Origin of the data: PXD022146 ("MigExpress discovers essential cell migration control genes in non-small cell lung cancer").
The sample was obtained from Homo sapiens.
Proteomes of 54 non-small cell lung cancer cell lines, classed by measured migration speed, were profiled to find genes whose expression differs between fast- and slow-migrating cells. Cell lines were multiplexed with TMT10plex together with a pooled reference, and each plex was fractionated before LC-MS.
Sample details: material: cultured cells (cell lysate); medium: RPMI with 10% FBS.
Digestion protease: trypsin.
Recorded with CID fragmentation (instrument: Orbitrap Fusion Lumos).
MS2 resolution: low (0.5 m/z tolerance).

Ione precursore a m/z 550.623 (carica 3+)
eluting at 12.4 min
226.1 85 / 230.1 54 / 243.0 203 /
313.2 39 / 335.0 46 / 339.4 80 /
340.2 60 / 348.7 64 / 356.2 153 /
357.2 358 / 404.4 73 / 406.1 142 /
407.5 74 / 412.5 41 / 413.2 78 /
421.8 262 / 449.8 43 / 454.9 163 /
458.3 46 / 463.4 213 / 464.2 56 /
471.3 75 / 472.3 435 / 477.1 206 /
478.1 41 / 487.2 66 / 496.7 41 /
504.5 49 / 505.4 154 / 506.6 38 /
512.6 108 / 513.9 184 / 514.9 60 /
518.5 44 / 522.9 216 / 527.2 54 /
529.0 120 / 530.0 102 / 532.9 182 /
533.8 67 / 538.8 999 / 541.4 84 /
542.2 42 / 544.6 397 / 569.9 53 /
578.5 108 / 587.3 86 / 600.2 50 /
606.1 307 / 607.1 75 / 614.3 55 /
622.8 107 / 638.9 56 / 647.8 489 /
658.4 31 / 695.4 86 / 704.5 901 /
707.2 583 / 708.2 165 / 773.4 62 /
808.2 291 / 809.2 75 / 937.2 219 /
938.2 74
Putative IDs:
- NQLK(+229.16)ETTEAAC(+57.02)R	0.99
Calculated mass: 1648.8406 Da; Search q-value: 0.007; Protein: Glutathione S-transferase kappa 1 (GSTK1, Q9Y2Q3); Observed mass: 1648.847 Da
Peak identities: y10++ at 704.5 | y6 at 707.2 | y9++ at 647.8 | b6++ at 472.3 | precursor-H2O+++ at 544.6 | b4++ at 357.2 | y5 at 606.1 | y7 at 808.2 | b5++ at 421.8 | y8 at 937.2 | b7++ at 522.9 | b6-H2O++ at 463.4 | y4 at 477.1 | b2 at 243.0 | b7-H2O++ at 513.9 | y6 M+1 at 708.2 | b3 at 356.2 | y3 at 406.1 | y11+++ at 512.6 | b9++ at 622.8 | b4-H2O or y10-H2O++ at 695.4 | b8++ at 587.3 | b2-NH3 at 226.1 | y7 M+1 at 809.2 | y5 M+1 at 607.1 | y8 M+1 at 938.2 | y2 at 335.0 | y4 M+1 at 478.1 | b10++ at 658.4